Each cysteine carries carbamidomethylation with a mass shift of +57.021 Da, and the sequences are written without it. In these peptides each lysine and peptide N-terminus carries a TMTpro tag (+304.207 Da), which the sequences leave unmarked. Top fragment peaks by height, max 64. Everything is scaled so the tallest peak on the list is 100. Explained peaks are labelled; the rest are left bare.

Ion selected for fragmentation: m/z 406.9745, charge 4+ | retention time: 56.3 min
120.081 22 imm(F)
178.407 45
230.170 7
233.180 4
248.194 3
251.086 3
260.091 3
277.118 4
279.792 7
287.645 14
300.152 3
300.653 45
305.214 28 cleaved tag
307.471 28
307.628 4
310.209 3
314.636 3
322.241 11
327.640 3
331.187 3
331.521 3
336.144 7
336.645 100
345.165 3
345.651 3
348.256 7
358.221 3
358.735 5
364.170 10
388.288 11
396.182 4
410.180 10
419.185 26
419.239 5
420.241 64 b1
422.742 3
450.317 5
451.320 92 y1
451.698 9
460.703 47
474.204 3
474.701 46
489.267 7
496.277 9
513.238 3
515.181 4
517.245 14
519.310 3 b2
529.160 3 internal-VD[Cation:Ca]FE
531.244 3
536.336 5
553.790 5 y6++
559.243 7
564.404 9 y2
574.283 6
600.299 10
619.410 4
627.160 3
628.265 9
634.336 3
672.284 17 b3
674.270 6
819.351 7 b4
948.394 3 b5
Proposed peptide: DVDFELIK plus a calcium ion in place of two protons (+37.947 Da), site not determined 0.90
Protein match: T-complex protein 1 subunit epsilon (CCT5, P48643)
Residues: 203-210
Observed mass: 1623.869 Da

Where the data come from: This one is from Homo sapiens. The protein sample was treated with trypsin for digestion. How were the spectra acquired? On Orbitrap Fusion Lumos, using HCD.